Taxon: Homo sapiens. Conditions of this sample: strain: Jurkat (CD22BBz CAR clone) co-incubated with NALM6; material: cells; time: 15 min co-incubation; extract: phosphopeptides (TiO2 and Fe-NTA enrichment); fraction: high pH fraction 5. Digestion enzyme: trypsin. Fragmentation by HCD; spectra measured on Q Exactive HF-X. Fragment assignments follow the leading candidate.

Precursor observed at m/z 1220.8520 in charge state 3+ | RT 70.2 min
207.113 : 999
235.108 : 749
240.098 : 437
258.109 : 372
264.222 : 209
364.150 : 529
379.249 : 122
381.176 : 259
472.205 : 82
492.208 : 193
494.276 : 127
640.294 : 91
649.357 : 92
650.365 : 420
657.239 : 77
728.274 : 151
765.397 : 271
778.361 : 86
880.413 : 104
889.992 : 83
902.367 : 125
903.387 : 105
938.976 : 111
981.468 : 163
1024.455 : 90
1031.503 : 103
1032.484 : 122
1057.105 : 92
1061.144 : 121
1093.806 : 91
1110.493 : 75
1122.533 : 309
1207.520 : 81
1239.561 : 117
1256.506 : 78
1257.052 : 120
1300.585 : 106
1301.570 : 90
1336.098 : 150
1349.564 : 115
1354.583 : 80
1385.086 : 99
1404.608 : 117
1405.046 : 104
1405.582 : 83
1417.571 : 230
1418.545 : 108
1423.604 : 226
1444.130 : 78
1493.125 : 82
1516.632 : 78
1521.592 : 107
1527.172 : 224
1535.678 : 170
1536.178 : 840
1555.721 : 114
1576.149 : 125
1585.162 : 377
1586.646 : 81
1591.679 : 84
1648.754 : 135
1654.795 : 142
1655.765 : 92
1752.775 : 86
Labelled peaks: 264.222: y2 +LK(+4.03) | 379.249: y3 +D | 494.276: y4 +D | 650.365: y6 +GV | 765.397: y7 +D | 880.413: y8 +D | 981.468: y9 +T | 1110.493: y10 +E | 1239.561: y11 +E | 1354.583: y12 +D | 1521.592: y13 +S(+79.97) | 1752.775: y15 +VK(+4.03) | 1256.506: y22++ | 1349.564: y24++ +SV | 1385.086: y25++ +A | 1493.125: y27++ +SE | 1585.162: y29++ +PS | 235.108: b2 +SF | 364.150: b3 +E | 492.208: b4 +Q | 1423.604: y13-H3PO4 | 1555.721: y14-H3PO4 | 778.361: y14-H3PO4++ | 1654.795: y15-H3PO4 | 1207.520: y22-H3PO4++ | 1257.052: y23-H3PO4++ | 1300.585: y24-H3PO4++ | 1336.098: y25-H3PO4++ | 1444.130: y27-H3PO4++ | 1536.178: y29-H3PO4++ | 1576.149: y29-H2O++ | 207.113: a2 | 240.098: EQ-H2O internal | 258.109: EQ internal | 472.205: PSSEA internal
Ranked matches:
#1 SFEQPSSEASVEDSNQADVK(+4.03)S(+79.97)DEETDDGVDDLK(+4.03): firm, 99%
Modified residues: a SILAC label on K20, phosphorylation on S21 and a SILAC label on K33
Calculated monoisotopic mass: 3659.5247 Da
Error: +2.6 ppm
Explained intensity: 69%
Protein's organism: Homo sapiens
Stretches of unproven order: S1-F2, P5-S6, S7-E8, S10-V11, E12-D18, V19-K20, G28-V29, L32-K33